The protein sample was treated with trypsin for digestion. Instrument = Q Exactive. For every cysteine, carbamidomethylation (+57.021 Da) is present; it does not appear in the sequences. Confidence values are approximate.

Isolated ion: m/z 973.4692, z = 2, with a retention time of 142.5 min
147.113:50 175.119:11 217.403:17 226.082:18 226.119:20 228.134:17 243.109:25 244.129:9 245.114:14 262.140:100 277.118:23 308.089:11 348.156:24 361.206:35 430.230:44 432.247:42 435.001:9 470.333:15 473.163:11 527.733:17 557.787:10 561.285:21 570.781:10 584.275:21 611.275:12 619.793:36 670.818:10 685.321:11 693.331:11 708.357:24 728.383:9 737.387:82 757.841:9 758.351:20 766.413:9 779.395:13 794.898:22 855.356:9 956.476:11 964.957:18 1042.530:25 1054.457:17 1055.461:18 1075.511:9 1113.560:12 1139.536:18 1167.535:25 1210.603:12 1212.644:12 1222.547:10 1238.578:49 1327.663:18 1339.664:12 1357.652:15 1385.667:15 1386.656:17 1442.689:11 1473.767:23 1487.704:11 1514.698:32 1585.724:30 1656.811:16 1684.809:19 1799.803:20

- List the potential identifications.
  NQDDPERAQLAFEAVDK
Confidence: 99%
Other candidates: none

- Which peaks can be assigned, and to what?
  147.113: y1; 226.082: b2-NH3; 243.109: b2; 244.129: y2-H2O; 245.114: y2-NH3; 262.140: y2; 277.118: int. FE; 348.156: int. AFE; 361.206: y3; 432.247: y4; 473.163: b4; 527.733: b9^2+; 561.285: y5; 584.275: b10^2+; 611.275: b11-NH3^2+; 619.793: b11^2+; 693.331: b12^2+; 708.357: y6; 728.383: y13-H2O^2+; 737.387: y13^2+; 757.841: b13^2+; 779.395: y7; 794.898: y14^2+; 855.356: b7; 964.957: p-NH3^2+; 1054.457: b9; 1055.461: b9 isotope; 1167.535: b10; 1238.578: b11; 1357.652: a12; 1385.667: b12; 1473.767: y13; 1514.698: b13; 1585.724: b14; 1684.809: b15; 1799.803: b16

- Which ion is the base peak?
  m/z 262.140 is identified as y2, representing the last 2 residues (DK), charge 1+.

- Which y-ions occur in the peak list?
  y1, y2, y3, y4, y5, y6, y7, y13 and y14.

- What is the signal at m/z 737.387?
  Peak m/z 737.387 -> y13^2+: the last 13 residues (PERAQLAFEAVDK), charge 2+.

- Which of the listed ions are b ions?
  b2, b4, b7, b9, b10, b11, b12, b13, b14, b15 and b16.